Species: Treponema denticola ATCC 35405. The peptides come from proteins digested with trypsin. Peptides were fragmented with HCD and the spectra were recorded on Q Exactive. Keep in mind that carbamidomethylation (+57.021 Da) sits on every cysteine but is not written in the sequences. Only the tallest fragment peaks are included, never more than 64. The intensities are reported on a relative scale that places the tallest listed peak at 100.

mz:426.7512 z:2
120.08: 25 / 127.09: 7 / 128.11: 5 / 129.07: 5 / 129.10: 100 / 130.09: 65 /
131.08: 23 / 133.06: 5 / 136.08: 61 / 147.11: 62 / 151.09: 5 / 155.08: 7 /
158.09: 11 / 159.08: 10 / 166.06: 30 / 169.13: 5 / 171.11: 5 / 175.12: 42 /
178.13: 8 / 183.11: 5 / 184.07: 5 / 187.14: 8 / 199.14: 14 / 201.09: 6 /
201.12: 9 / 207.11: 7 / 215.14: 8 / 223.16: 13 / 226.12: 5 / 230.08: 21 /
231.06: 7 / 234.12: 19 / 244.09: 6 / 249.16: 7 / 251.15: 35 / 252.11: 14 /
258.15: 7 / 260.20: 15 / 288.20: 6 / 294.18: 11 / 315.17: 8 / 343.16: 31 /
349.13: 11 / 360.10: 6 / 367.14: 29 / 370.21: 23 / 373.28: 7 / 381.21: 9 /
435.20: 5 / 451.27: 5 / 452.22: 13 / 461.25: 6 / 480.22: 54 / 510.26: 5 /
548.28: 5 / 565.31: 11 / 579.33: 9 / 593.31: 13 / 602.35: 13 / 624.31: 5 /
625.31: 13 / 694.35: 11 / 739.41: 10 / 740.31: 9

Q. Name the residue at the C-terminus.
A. Lysine [K].

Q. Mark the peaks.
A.
ion	m/z
y1-H2O	129.10
y1-NH3	130.09
y1	147.11
a2	223.16
b2	251.15
y2	260.20
internal-NDL	343.16
internal-HND	367.14
y6²⁺	370.21
y3	373.28
a4	452.22
b4	480.22
a5	565.31
b5	593.31
y5	602.35
y6	739.41

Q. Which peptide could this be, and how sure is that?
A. IHNDLLK, 98%

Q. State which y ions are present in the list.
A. y1, y2, y3, y5 and y6.

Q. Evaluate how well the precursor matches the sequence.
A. The expected m/z is 426.7505, making the error +1.6 ppm.

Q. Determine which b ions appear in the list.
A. b2, b4 and b5.